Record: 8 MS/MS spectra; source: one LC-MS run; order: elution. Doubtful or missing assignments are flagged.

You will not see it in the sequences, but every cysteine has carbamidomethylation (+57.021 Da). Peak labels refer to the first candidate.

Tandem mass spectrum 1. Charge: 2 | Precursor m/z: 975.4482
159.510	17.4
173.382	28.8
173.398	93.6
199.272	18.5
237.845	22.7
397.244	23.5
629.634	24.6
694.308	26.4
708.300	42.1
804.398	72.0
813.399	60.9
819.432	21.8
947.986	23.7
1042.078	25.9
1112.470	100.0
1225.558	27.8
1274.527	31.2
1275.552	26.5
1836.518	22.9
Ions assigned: nothing assigned
Proposed peptide: no peptide assigned

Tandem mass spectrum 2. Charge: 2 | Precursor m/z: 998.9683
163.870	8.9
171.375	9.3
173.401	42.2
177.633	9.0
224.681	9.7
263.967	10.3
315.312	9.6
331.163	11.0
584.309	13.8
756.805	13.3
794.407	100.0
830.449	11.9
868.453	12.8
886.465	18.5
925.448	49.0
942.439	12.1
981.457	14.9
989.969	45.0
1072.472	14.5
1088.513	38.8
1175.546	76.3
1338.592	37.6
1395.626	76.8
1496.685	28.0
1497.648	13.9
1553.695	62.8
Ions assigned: nothing assigned
Proposed peptide: no confident match

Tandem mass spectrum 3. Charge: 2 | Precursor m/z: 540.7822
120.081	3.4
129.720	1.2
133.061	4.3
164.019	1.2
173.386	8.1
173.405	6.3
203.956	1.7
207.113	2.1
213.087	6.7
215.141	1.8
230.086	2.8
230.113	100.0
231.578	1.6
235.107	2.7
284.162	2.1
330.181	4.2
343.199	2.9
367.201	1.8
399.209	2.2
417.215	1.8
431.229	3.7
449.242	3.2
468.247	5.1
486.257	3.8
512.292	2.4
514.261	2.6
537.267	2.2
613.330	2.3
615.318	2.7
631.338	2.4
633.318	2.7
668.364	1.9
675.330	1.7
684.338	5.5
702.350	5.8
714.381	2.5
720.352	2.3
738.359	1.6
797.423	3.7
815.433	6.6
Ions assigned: nothing assigned
Proposed peptide: unidentified

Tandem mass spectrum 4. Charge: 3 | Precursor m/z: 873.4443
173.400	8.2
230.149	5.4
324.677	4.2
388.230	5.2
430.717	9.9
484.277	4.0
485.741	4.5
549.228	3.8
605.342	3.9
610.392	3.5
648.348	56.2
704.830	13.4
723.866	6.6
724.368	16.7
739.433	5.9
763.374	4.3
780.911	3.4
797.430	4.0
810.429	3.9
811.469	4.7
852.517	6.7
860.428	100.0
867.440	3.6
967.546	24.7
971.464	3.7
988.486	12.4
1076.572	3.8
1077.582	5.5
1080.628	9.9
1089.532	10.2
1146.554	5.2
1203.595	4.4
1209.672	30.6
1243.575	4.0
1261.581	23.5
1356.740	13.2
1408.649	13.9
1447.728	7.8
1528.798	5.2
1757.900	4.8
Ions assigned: nothing assigned
Proposed peptide: unassigned

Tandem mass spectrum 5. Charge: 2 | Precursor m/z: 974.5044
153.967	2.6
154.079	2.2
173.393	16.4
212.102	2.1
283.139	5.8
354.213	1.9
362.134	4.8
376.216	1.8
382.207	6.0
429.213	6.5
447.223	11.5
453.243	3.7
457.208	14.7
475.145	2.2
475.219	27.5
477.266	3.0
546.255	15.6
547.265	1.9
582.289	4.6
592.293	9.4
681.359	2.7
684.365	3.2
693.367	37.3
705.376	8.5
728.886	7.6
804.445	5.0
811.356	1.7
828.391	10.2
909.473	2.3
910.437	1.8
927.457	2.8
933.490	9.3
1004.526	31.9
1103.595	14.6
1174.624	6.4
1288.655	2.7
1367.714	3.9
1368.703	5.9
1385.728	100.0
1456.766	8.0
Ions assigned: nothing assigned
Proposed peptide: no reliable match

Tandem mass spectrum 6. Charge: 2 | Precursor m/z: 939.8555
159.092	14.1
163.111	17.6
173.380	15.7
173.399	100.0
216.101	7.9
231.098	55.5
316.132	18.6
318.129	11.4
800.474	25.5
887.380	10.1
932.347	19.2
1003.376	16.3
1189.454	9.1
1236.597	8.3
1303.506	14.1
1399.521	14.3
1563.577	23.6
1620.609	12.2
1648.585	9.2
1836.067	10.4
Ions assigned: nothing assigned
Proposed peptide: not identified

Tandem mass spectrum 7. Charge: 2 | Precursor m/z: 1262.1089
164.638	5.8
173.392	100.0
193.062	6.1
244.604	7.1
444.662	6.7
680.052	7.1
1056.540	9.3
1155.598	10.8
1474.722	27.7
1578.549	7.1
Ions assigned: 1056.540 -> y9; 1155.598 -> y10; 1474.722 -> y13
Proposed peptide: GMEFDSVALVGFDVPEEGDLLQR - low

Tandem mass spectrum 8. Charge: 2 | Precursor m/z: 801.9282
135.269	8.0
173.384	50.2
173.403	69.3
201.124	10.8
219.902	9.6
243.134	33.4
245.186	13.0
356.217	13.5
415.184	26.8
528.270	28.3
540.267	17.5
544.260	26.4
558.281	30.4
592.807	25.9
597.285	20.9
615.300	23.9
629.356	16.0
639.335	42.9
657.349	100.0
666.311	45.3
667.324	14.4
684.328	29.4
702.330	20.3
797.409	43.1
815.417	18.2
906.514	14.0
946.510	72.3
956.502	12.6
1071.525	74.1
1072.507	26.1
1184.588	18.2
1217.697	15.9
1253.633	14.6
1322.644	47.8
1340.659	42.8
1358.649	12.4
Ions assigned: nothing assigned
Proposed peptide: not identified

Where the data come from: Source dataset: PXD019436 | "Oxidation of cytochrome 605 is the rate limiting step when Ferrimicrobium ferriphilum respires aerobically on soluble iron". The biological source of the sample is Ferrimicrobium acidiphilum DSM 19497. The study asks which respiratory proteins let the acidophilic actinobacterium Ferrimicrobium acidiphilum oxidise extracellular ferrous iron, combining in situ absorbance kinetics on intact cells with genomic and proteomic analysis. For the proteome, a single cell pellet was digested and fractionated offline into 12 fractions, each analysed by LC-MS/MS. Experimental condition: run type: fraction series; strain: DSM 19497; material: cells; fraction: basic reverse phase fraction 10. Protein cleavage by trypsin. The peptide ions were fragmented by HCD; the mass spectrometer was Orbitrap Fusion.